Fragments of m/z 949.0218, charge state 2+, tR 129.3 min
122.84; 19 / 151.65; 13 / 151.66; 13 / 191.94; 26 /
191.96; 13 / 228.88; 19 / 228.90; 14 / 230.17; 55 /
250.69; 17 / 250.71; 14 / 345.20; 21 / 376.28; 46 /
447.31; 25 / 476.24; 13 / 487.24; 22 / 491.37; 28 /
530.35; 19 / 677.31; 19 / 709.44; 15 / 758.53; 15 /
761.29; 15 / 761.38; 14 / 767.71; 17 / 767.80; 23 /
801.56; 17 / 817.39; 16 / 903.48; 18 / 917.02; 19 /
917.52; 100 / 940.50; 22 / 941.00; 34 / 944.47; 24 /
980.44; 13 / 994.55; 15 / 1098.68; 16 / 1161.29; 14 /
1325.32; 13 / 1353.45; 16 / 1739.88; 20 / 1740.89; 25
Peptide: (tmt)-MDSNILTAFNQGK(tmt) (90%)
Mass error: +5.8 ppm
Share of listed intensity explained: 25%
Cleavages seen: 4 of 12
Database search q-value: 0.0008
Fragment matches: y1 (376.28) | y7 (994.55) | b2 (476.24) | b4 (677.31) | b6 (903.48) | p-NH3 2+ (940.50) | whole tag (230.17) | p-NH3 2+ 13C (941.00)

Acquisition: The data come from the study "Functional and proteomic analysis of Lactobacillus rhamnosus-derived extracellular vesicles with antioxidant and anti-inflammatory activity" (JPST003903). Material from Lacticaseibacillus rhamnosus was analysed. Experimental condition: strain: BS-Pro-8 (KCTC 15876BP); material: bacterial vesicles (extracellular vesicles and cell-derived vesicles, pooled); method: TMT 6-plex, nano-LC C18, Orbitrap Exploris 480; tmt channels: extracellular vesicles and cell-derived vesicles. The peptides result from digestion with trypsin. Dissociation method: HCD.